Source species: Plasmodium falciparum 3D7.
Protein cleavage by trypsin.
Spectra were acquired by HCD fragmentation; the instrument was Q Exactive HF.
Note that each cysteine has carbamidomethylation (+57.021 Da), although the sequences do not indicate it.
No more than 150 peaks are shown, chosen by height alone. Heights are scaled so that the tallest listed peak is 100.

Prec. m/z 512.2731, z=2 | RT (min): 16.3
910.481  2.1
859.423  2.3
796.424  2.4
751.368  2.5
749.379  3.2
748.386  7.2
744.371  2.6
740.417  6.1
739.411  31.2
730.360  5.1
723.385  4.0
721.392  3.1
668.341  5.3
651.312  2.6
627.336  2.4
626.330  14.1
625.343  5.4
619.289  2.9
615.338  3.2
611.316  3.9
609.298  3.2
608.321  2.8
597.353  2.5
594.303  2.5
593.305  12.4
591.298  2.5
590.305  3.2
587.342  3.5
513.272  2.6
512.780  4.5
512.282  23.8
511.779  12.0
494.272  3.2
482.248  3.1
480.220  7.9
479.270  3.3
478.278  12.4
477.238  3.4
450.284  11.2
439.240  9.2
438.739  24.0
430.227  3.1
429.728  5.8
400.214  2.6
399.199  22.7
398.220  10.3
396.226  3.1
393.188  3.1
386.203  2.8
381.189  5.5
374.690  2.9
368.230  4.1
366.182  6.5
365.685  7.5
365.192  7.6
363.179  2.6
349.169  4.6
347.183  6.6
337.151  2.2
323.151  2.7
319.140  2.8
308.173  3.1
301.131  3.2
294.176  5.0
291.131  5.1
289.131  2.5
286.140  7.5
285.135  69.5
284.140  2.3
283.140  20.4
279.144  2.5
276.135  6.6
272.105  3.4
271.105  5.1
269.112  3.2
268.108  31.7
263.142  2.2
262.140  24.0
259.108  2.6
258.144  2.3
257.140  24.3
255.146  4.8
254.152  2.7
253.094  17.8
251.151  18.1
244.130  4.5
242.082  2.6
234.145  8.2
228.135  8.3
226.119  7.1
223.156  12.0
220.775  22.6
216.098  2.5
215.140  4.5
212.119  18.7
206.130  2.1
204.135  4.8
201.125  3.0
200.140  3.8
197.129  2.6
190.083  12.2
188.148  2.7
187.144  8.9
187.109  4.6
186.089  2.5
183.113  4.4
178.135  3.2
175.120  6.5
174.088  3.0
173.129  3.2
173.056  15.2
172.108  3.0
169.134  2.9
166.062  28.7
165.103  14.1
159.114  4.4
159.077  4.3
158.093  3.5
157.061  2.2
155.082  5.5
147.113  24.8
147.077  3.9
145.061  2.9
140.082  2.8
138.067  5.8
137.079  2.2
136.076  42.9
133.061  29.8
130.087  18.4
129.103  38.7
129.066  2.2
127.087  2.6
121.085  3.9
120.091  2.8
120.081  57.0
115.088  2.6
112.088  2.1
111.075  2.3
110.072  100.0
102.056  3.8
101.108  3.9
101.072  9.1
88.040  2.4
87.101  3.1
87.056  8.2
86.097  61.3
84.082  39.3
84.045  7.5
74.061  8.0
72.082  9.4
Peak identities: 84.082 immonium K-NH3; 86.097 immonium L/I; 87.056 immonium N; 87.101 immonium L/I M+1; 88.040 immonium D; 101.108 immonium K; 110.072 immonium H; 111.075 immonium H M+1; 120.081 immonium F; 121.085 immonium F M+1; 129.103 y1-H2O; 130.087 y1-NH3; 147.113 y1; 200.140 int. LN-CO; 223.156 int. HL-CO; 228.135 int. LN; 244.130 y2-H2O; 251.151 int. HL; 253.094 int. HD; 257.140 a2; 258.144 a2 M+1; 262.140 y2; 263.142 y2 M+1; 285.135 b2; 286.140 b2 M+1; 365.192 int. HLN; 381.189 y3-H2O; 398.220 b3; 399.199 y3; 438.739 y7 2+; 439.240 y7 2+ M+1; 478.278 int. HLNL; 480.220 int. NLHD; 494.272 y4-H2O; 597.353 a5; 608.321 b5-NH3; 609.298 y5-NH3; 625.343 b5; 626.330 y5; 627.336 y5 M+1; 739.411 y6; 740.417 y6 M+1; 859.423 b7-H2O
Peptide matches:
  FHLNLHDK (confidence 99%)
Modifications: none; Elemental formula: C47H70N14O12; Error: +1.8 ppm; Cleavages seen: 6 of 7; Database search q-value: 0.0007; Organism: Plasmodium falciparum; Residues whose order the peaks leave open: N4-L5